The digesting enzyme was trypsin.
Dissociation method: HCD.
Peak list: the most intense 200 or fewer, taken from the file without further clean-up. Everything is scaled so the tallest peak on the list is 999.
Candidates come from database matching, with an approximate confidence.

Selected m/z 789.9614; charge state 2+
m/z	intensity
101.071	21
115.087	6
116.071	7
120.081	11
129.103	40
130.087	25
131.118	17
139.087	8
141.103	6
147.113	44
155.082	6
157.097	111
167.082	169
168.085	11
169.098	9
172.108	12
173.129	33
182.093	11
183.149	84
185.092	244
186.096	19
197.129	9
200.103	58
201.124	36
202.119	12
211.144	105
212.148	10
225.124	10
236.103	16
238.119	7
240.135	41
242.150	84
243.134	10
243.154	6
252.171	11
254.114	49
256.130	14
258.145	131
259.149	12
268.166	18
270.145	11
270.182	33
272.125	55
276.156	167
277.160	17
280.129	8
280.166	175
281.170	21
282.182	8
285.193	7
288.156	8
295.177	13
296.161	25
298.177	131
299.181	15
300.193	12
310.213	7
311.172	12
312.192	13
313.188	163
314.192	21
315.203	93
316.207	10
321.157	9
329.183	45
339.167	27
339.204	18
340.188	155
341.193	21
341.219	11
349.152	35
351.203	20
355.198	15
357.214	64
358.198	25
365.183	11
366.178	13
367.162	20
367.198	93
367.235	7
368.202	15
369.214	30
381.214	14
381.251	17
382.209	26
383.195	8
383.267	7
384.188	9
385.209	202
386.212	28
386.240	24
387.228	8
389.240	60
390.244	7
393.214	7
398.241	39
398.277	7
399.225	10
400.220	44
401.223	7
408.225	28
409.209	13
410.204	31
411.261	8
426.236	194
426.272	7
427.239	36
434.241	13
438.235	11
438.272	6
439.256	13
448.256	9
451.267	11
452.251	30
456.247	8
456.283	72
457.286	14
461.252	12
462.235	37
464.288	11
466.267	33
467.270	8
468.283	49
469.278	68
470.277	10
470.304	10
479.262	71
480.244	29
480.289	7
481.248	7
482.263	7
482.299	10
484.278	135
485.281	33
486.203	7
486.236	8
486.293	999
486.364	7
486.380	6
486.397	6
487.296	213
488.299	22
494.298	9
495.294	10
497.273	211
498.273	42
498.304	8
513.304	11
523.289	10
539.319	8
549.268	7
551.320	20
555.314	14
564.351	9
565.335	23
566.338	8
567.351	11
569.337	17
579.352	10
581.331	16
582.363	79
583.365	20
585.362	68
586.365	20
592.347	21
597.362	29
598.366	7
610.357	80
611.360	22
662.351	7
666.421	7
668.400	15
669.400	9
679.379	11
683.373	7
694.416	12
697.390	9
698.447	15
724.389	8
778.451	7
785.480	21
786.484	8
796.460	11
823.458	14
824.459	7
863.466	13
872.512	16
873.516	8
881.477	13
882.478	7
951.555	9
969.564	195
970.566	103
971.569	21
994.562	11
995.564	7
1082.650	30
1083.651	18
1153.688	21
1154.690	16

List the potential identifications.
PSLQALPSSLVPLEK
ID confidence: 0.99

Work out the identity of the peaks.
147.113: y1 +K
276.156: y2 +E
389.240: y3 +L
486.293: y4 +P
585.362: y5 +V
698.447: y6 +L
785.480: y7 +S
872.512: y8 +S
969.564: y9 +P
1082.650: y10 +L
1153.688: y11 +A
185.092: b2 +PS
298.177: b3 +L
426.236: b4 +Q
497.273: b5 +A
610.357: b6 +L
881.477: b9 +PSS
994.562: b10 +L
129.103: y1-H2O
130.087: y1-NH3
258.145: y2-H2O
468.283: y4-H2O
567.351: y5-H2O
951.555: y9-H2O
167.082: b2-H2O
280.166: b3-H2O
408.225: b4-H2O
409.209: b4-NH3
479.262: b5-H2O
480.244: b5-NH3
592.347: b6-H2O
863.466: b9-H2O
157.097: a2
270.182: a3
398.241: a4
469.278: a5
582.363: a6
172.108: internal-QA-CO
173.129: internal-SL-CO
183.149: internal-LP-CO
197.129: internal-VP
200.103: internal-QA
201.124: internal-SL
211.144: internal-LP
225.124: internal-LE-H2O
242.150: internal-LQ
243.134: internal-LE
254.114: internal-PSS-H2O
270.145: internal-SSL-H2O
272.125: internal-PSS
282.182: internal-ALP
288.156: internal-SSL
300.193: internal-SLV
310.213: internal-LVP
311.172: internal-SLQ-H2O
313.188: internal-LQA
329.183: internal-SLQ
340.188: internal-PLE
369.214: internal-ALPS
385.209: internal-LPSS
400.220: internal-SLQA
426.272: internal-LQAL
439.256: internal-VPLE
484.278: internal-PSSLV
581.331: internal-PSSLVP
101.071: Imm-Q
168.085: b2-H2O iso1
186.096: b2 iso1
212.148: internal-LP iso1
243.154: internal-LQ iso1
259.149: y2-H2O iso1
277.160: y2 iso1
281.170: b3-H2O iso1
299.181: b3 iso1
314.192: internal-LQA iso1
341.193: internal-PLE iso1
386.212: internal-LPSS iso1
390.244: y3 iso1
401.223: internal-SLQA iso1
427.239: b4 iso1
470.277: a5 iso1
481.248: b5-NH3 iso1
485.281: internal-PSSLV iso1
498.273: b5 iso1
583.365: a6 iso1
586.365: y5 iso1
611.360: b6 iso1
786.484: y7 iso1
873.516: y8 iso1
882.478: b9 iso1
970.566: y9 iso1
971.569: y9 iso2
995.564: b10 iso1
1083.651: y10 iso1
1154.690: y11 iso1

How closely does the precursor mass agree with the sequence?
Referenced to the computed m/z of 789.9587, the error is +3.4 ppm.

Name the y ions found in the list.
y1, y2, y3, y4, y5, y6, y7, y8, y9, y10 and y11.